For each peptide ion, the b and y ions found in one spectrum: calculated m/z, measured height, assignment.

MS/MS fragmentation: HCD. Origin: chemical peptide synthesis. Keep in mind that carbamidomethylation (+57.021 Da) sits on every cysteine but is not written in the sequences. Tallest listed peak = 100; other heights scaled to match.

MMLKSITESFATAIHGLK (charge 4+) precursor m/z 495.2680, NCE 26
> 147.113(17) y1
> 227.642(9) y4²⁺
> 263.088(22) b2
> 317.218(16) y3
> 319.703(12) y6²⁺
> 319.855(10) y9³⁺
> 348.866(15) y10³⁺
> 370.227(33) y7²⁺
> 403.219(11) b7²⁺
> 405.745(30) y8²⁺
> 454.277(20) y4
> 479.279(32) y9²⁺
> 522.795(45) y10²⁺
> 534.966(15) y15³⁺
> 567.361(18) y5
> 572.661(66) y16³⁺
> 587.317(29) y11²⁺
> 616.341(100) y17³⁺
> 637.841(26) y12²⁺
> 638.398(20) y6
> 737.899(14) y14²⁺
> 739.446(51) y7
> 801.946(15) y15²⁺
> 810.483(22) y8
> 957.552(10) y9

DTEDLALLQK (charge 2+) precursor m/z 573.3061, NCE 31
> 147.113(25) y1
> 217.082(61) b2
> 275.171(30) y2
> 346.124(10) b3
> 388.255(58) y3
> 461.151(34) b4
> 501.340(48) y4
> 572.377(84) y5
> 645.273(12) b6
> 685.461(46) y6
> 758.357(5) b7
> 800.488(100) y7
> 929.530(97) y8

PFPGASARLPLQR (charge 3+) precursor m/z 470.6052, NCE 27
> 175.119(1) y1
> 245.128(8) b2
> 449.251(1) b9²⁺
> 470.788(2) y8²⁺
> 506.307(1) y9²⁺
> 513.314(1) y4
> 534.817(6) y10²⁺
> 583.344(100) y11²⁺
> 626.398(1) y5
> 656.878(7) y12²⁺